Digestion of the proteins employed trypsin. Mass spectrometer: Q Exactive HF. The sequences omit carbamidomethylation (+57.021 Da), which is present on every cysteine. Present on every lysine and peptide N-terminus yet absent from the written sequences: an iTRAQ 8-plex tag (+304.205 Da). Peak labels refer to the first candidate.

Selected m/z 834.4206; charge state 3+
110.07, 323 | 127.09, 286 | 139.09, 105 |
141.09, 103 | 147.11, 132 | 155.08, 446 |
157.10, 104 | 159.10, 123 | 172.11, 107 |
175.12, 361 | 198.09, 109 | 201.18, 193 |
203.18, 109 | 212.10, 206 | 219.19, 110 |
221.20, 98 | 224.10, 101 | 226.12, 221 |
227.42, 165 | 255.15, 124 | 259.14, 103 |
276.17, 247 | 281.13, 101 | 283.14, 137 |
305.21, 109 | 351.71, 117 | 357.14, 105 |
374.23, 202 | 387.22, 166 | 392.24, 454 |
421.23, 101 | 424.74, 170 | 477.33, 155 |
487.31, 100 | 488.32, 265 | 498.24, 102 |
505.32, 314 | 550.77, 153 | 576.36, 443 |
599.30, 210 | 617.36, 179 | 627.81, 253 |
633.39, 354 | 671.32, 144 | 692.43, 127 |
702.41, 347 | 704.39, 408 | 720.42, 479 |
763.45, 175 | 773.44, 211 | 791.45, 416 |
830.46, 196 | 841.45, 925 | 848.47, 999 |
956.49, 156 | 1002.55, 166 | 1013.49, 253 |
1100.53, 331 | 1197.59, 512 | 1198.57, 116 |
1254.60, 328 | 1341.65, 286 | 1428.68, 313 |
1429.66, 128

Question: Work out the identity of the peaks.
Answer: 110.07 [H immonium] | 127.09 [internal-GP-CO] | 155.08 [internal-GP] | 175.12 [y1] | 212.10 [internal-GPG] | 226.12 [internal-AGP] | 259.14 [y2-NH3] | 276.17 [y2] | 283.14 [internal-AGPG] | 305.21 [cleaved tag] | 357.14 [internal-PSGD] | 392.24 [b1] | 421.23 [y7²⁺] | 477.33 [a2] | 487.31 [b2-H2O] | 488.32 [y4] | 498.24 [y9-H2O²⁺] | 505.32 [b2] | 550.77 [y10²⁺] | 576.36 [b3] | 599.30 [y11²⁺] | 617.36 [y5] | 627.81 [y12²⁺] | 633.39 [b4] | 671.32 [y13²⁺] | 692.43 [a5] | 702.41 [b5-H2O] | 704.39 [y6] | 720.42 [b5] | 773.44 [b6-H2O] | 791.45 [b6] | 830.46 [b7-H2O] | 841.45 [y7] | 848.47 [b7] | 956.49 [y8] | 1002.55 [b9] | 1013.49 [y9] | 1100.53 [y10] | 1197.59 [y11] | 1254.60 [y12] | 1341.65 [y13] | 1428.68 [y14]

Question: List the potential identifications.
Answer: SLAGSAGPGASSGPSGDHSELVTR
Confidence: secure
Other possibilities: -

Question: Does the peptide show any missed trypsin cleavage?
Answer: Zero missed sites.

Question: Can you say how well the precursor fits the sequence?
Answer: The deviation from the calculated m/z of 834.4226 is -2.4 ppm.

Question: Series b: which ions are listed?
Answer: b1, b2, b3, b4, b5, b6, b7 and b9.